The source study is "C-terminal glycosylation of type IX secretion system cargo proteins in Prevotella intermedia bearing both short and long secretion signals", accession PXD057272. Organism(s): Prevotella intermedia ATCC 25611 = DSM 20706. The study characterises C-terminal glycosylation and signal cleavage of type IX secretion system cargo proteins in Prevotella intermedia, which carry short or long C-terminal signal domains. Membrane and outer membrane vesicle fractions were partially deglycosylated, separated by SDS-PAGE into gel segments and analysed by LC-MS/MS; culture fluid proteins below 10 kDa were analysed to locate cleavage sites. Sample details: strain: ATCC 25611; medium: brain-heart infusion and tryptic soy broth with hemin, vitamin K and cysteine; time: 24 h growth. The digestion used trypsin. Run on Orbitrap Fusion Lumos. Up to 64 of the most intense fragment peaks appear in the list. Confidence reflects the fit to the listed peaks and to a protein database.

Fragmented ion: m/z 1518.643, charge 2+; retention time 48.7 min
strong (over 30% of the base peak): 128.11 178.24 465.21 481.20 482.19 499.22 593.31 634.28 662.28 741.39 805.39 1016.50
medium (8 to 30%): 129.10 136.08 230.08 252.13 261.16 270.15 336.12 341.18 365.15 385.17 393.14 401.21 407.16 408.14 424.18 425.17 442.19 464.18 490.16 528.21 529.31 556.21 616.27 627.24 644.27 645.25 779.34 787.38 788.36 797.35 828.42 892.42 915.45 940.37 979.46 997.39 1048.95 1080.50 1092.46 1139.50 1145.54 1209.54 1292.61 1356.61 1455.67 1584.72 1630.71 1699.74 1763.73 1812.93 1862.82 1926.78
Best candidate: [+42.0106]-INDGGYYDGLYDEYFETSSPDKGM[+15.9949]NK
Conf.: fairly confident
Modified residues: acetylation on the N-terminus and oxidation on M24; Formula: C133H186N30O50S; Calculated mass: 3035.2655 Da; Intensity explained: 88%; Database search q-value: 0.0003
What each peak is:
y2: 261.16
y4: 465.21
y5: 593.31
y7: 805.39
y8: 892.42
y9: 979.46
y10: 1080.50
y11: 1209.54
y12: 1356.61
y15: 1763.73
y18(2+): 1048.95
b2: 270.15
b3: 385.17
b4: 442.19
b5: 499.22
b6: 662.28
b8: 940.37
b9: 997.39
y1-H2O: 129.10
y4-CH4SO: 401.21
y5-CH4SO: 529.31
y7-CH4SO: 741.39
y7-H2O: 787.38
y7-NH3: 788.36
y8-CH4SO: 828.42
y9-CH4SO: 915.45
y10-CH4SO: 1016.50
y11-CH4SO: 1145.54
y12-CH4SO: 1292.61
y13-CH4SO: 1455.67
y14-CH4SO: 1584.72
y14-H2O: 1630.71
y15-CH4SO: 1699.74
y16-CH4SO: 1862.82
b2-H2O: 252.13
b4-H2O: 424.18
b4-NH3: 425.17
b5-H2O: 481.20
b5-NH3: 482.19
b6-H2O: 644.27
b6-NH3: 645.25
b10-H2O: 1092.46
a1: 128.11
a6: 634.28
internal ND: 230.08
internal YDG: 336.12
internal PDK: 341.18
internal DGGY: 393.14
internal YDE: 408.14
Imm-Y: 136.08